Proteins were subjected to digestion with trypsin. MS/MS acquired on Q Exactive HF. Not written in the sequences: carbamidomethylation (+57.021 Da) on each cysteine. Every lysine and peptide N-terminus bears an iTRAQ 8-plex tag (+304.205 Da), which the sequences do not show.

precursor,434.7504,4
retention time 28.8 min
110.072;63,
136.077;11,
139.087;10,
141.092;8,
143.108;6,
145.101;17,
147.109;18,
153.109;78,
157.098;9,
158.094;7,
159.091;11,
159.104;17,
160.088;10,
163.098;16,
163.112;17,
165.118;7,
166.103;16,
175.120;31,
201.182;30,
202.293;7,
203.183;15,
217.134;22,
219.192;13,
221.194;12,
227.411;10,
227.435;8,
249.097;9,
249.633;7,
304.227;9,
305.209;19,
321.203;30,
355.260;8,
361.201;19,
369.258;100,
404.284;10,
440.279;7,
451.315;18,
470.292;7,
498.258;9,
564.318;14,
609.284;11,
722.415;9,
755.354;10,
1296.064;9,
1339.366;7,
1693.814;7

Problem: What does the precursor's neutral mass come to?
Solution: Taking the proton mass 1.00728 off the m/z and then multiplying by 4 gives 1734.972 Da.

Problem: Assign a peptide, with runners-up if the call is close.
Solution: {"KPFEQHWR": "confident"}

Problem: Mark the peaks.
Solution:
175.120: y1 +R
361.201: y2 +W
498.258: y3 +H
249.633: y3++
755.354: y5 +EQ
369.258: b1++ +K
158.094: y1-NH3
609.284: y4-NH3
110.072: H immonium
159.091: W immonium

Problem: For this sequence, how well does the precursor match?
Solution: m/z (calc) = 434.7518; error = -3.1 ppm.

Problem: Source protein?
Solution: Succinate dehydrogenase [ubiquinone] flavoprotein subunit, mitochondrial (SDHA, A0A452F2G7), residues 617 to 624; it is shared, with other genes numbering 3.

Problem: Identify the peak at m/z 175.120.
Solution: The ion observed at m/z 175.120 is y1. It represents the last residue (R), charge 1+.

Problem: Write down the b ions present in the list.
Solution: b1.